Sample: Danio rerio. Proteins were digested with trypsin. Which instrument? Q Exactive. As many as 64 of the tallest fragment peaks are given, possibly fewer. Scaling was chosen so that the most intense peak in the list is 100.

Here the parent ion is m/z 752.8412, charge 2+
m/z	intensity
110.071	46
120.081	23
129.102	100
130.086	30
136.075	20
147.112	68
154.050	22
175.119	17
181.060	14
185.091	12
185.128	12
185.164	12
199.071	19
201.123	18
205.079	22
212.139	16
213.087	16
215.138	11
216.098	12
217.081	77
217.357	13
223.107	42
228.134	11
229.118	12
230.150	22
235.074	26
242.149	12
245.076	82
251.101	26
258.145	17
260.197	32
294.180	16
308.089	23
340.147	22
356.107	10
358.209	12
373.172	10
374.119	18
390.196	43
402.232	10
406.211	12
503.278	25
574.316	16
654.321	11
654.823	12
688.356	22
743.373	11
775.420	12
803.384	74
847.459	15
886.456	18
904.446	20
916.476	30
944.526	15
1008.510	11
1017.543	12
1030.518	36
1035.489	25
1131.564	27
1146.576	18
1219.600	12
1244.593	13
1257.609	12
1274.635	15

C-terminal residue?
Lysine [K].

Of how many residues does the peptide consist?
13 amino acid residues.

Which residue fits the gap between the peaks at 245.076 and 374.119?
Gap: 129.043 | Match: glutamate (E) | Residue mass: 129.043

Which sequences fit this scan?
DEETNLDNALNEK
Probability correct: 99%
Other contenders: none close

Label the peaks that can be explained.
- y1-H2O, 129.102
- b2, 245.076
- a2, 217.081
- y7, 803.384
- y1, 147.112
- y3, 390.196
- y9, 1030.518
- y8, 916.476
- y1-NH3, 130.086
- y10, 1131.564
- y4, 503.278
- y6, 688.356
- b3, 374.119
- y2-H2O, 258.145
- y5, 574.316
- b3-H2O, 356.107
- y3-NH3, 373.172

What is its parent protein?
Monocarboxylate transporter 1b isoform X1 (slc16a1b, A0AC58G6H7), residues 441 to 453.

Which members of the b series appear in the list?
b2 and b3.

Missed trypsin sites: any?
No missed sites.

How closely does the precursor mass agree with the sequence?
Calculated m/z: 752.8417; error: -0.7 ppm.